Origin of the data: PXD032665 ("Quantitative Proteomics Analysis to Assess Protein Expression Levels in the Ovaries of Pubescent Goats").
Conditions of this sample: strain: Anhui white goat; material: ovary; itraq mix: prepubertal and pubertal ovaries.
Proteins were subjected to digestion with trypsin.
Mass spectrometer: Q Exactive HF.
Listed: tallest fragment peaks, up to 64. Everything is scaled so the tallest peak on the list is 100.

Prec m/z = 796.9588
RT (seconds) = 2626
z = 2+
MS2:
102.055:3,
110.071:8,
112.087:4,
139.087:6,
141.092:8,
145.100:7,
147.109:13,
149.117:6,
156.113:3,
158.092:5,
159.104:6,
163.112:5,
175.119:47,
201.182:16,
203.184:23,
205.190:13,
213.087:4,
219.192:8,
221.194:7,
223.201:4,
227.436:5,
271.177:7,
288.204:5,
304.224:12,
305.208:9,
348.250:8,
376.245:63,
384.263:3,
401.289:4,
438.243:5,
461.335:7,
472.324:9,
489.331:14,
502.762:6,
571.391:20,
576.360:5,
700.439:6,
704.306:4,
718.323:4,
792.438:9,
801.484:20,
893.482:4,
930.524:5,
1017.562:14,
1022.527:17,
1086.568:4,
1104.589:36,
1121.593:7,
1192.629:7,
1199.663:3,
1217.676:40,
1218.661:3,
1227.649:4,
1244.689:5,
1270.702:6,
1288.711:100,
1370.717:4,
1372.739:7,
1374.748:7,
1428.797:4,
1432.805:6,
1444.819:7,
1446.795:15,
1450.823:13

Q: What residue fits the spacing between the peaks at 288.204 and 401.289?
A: Taking the difference yields 113.085, in agreement with leucine or isoleucine (L/I), residue mass 113.084.

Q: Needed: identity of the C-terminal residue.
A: R = arginine.

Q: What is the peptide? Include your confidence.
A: [iTRAQ8plex]-ALSSETEVALIR
Match probability: 99%

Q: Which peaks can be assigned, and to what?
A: 175.119 y1 | 288.204 y2 | 401.289 y3 | 472.324 y4 | 571.391 y5 | 700.439 y6 | 801.484 y7 | 930.524 y8 | 1017.562 y9 | 1104.589 y10 | 1217.676 y11 | 376.245 b1 | 489.331 b2 | 576.360 b3 | 792.438 b5 | 893.482 b6 | 1022.527 b7 | 1121.593 b8 | 1192.629 b9 | 158.092 y1-NH3 | 271.177 y2-NH3 | 384.263 y3-NH3 | 1086.568 y10-H2O | 1199.663 y11-H2O | 348.250 a1 | 461.335 a2 | 102.055 E immonium | 112.087 R-NH3 immonium

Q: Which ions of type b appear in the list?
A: b1, b2, b3, b5, b6, b7, b8 and b9.